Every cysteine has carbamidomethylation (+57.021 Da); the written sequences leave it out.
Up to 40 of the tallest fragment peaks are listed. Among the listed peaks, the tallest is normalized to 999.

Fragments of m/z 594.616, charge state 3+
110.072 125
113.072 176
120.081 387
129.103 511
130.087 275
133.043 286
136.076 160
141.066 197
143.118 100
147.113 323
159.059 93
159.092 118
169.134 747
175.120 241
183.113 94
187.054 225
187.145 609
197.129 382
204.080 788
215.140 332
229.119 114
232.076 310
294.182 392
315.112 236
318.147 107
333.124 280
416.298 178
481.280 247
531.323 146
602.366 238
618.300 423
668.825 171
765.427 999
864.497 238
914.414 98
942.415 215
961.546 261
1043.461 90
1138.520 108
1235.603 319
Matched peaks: 120.081 is imm F, 129.103 is y1-H2O, 130.087 is y1-NH3, 133.043 is a1, 147.113 is y1, 204.080 is a2, 232.076 is b2, 294.182 is y2, 315.112 is b3-H2O, 333.124 is b3, 618.300 is y10++, 668.825 is y11++, 1235.603 is y10
Likeliest peptide: CATITPDESRVEEFK
Conf.: 0.99
PTMs: only the fixed ones; Formula: C75H120N20O28S; Monoisotopic mass: 1780.8302 Da; Explained intensity: 41%; Backbone bonds with an ion: 6 of 14; Protein: Isocitrate dehydrogenase [NADP] (tca-5, V5ILI1); Residues: 125-139; Precursor neutral mass: 1780.826 Da

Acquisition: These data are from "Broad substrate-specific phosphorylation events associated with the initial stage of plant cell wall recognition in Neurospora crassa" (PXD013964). Sample organism: Neurospora crassa. The proteins had been digested by trypsin. The data come from Q Exactive.